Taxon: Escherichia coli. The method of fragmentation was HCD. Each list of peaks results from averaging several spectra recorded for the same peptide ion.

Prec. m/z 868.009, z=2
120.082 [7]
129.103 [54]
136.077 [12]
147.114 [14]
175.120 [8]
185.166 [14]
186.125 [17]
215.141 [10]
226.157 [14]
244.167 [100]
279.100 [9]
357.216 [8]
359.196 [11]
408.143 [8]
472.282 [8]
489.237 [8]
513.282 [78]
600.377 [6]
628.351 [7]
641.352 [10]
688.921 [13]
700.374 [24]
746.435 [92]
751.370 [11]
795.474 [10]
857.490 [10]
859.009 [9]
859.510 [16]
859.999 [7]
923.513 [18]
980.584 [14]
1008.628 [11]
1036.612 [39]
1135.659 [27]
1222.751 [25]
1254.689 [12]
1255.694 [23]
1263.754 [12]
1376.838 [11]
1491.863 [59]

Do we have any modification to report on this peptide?
No modification to report.

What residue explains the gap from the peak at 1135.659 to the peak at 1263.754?
The spacing comes out at 128.095. That corresponds to lysine (K), residue mass 128.095.

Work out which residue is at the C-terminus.
K (lysine).

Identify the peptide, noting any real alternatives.
RLQDPLAELVKIDPK [99%]

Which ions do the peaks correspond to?
129.103	y_1-H2O
147.114	y_1
226.157	y_2-H2O
244.167	y_2
357.216	int(KID)
359.196	y_3
472.282	y_4
513.282	b_4
600.377	y_5
688.921	b_12 2+
746.435	b_13 2+
859.009	p-H2O 2+
859.510	p-NH3 2+
859.999	p-NH3 2+ 13C
923.513	b_8
1135.659	b_10
1222.751	y_11
1263.754	b_11
1376.838	b_12
1491.863	b_13

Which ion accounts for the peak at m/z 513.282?
m/z 513.282 represents b_4, namely the first 4 residues (RLQD), charge 1+.